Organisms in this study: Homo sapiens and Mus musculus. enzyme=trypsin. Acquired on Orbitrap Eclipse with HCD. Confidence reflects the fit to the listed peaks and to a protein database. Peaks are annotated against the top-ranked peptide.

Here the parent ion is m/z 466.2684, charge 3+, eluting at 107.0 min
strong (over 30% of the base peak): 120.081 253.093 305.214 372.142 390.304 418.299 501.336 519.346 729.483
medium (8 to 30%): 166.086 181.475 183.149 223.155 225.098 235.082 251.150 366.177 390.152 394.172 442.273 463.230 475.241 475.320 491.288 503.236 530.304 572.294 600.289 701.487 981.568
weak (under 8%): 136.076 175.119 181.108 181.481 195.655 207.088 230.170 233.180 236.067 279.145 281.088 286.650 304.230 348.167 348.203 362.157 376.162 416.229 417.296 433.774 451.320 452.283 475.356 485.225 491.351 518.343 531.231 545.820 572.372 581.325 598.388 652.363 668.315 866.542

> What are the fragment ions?
120.081 (immonium F) | 166.086 (y1) | 223.155 (internal IH-CO) | 225.098 (internal HD-CO) | 251.150 (internal IH) | 253.093 (internal HD) | 305.214 (tag ion) | 348.203 (internal PIH) | 366.177 (internal IHD) | 390.152 (internal HDH) | 390.304 (a1) | 416.229 (y3) | 418.299 (b1) | 433.774 (b5²⁺) | 463.230 (internal PIHD) | 491.288 (b6²⁺) | 491.351 (a2) | 501.336 (b2-H2O) | 503.236 (internal IHDH) | 519.346 (b2) | 598.388 (b3-H2O) | 600.289 (internal PIHDH) | 668.315 (y5) | 701.487 (a4) | 729.483 (b4) | 866.542 (b5) | 981.568 (b6)

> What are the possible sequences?
- [+304.2071]-LTPIHDHIF 98%

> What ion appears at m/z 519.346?
The ion observed at m/z 519.346 is b2. It represents the first 2 residues (LT), charge 1+.

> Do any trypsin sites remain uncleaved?
It has none.